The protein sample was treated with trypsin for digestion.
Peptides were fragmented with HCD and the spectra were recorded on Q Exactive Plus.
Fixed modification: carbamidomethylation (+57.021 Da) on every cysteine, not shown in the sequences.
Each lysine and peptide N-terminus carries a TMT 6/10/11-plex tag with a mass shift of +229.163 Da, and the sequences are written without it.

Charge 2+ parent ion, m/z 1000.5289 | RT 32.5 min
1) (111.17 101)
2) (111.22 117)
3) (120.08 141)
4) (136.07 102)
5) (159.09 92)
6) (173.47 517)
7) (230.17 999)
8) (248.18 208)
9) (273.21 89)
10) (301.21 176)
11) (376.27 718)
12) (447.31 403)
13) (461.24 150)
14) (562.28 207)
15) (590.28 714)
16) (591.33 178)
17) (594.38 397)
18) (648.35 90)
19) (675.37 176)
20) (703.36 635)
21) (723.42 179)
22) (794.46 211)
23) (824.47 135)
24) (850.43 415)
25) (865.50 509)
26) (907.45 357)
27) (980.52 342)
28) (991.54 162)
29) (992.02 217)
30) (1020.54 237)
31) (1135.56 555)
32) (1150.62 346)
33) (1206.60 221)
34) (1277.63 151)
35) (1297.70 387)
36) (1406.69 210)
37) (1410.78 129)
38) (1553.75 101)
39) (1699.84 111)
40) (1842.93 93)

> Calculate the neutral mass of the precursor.
With 1.00728 as the proton mass, (m/z − 1.00728) × 2 = 1999.043 Da.

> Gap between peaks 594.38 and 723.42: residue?
Observed difference: 129.04. Matching residue: glutamate (E). Residue mass: 129.04.

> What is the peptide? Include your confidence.
ACEIFGIDAAEFAK, secure

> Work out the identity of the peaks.
120.08 = imm. F, 230.17 = intact tag, 273.21 = a1, 301.21 = b1, 376.27 = y1, 447.31 = y2, 461.24 = b2, 562.28 = a3, 590.28 = b3, 594.38 = y3, 675.37 = a4, 703.36 = b4, 723.42 = y4, 794.46 = y5, 850.43 = b5, 865.50 = y6, 907.45 = b6, 980.52 = y7, 992.02 = precursor-NH3++, 1020.54 = b7, 1135.56 = b8, 1150.62 = y9, 1206.60 = b9, 1277.63 = b10, 1297.70 = y10, 1406.69 = b11, 1410.78 = y11, 1553.75 = b12, 1699.84 = y13

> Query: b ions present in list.
b1, b2, b3, b4, b5, b6, b7, b8, b9, b10, b11 and b12.